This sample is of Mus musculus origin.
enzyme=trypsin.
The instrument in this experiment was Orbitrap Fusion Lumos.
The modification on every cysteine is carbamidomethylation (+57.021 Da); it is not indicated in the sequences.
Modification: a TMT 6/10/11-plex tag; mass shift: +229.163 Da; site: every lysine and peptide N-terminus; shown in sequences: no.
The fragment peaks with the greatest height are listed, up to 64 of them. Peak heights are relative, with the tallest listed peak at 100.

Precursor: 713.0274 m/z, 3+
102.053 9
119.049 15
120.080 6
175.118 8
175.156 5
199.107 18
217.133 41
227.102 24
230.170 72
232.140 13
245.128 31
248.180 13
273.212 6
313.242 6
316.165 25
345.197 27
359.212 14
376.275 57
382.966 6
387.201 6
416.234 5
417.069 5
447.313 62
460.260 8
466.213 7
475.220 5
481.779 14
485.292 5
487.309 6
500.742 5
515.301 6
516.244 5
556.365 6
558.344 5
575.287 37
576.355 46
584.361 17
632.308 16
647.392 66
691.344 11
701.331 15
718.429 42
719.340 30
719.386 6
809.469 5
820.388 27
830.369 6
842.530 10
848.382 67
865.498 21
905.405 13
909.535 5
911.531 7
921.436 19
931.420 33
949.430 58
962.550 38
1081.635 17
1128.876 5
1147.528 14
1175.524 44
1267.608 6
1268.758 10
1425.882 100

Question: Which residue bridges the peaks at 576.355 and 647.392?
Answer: They sit 71.037 apart, and that matches alanine (A) (residue mass 71.037).

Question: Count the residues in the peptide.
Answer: A total of 16 residues.

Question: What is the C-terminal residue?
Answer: K (lysine).

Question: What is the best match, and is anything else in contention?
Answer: ETDGSETPEPFAAEAK (confidence 0.99)

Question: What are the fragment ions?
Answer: 376.275 = y1; 447.313 = y2; 576.355 = y3; 647.392 = y4; 718.429 = y5; 865.498 = y6; 962.550 = y7; 481.779 = y7++; 359.212 = b1; 460.260 = b2; 575.287 = b3; 632.308 = b4; 719.340 = b5; 848.382 = b6; 949.430 = b7; 1175.524 = b9; 558.344 = y3-H2O; 701.331 = b5-H2O; 830.369 = b6-H2O; 931.420 = b7-H2O; 691.344 = a5; 820.388 = a6; 921.436 = a7; 1147.528 = a9; 199.107 = internal TP; 217.133 = internal PF-CO; 227.102 = internal PE; 245.128 = internal PF; 316.165 = internal PFA; 387.201 = internal PFAA; 516.244 = internal PFAAE; 120.080 = imm F; 230.170 = whole tag

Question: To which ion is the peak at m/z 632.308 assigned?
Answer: The peak at m/z 632.308 is assigned to b4, which represents the first 4 residues (ETDG), charge 1+.

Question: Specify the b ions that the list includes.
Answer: b1, b2, b3, b4, b5, b6, b7 and b9.

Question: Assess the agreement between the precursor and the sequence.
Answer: A theoretical m/z of 713.0282 puts the error at -1.2 ppm.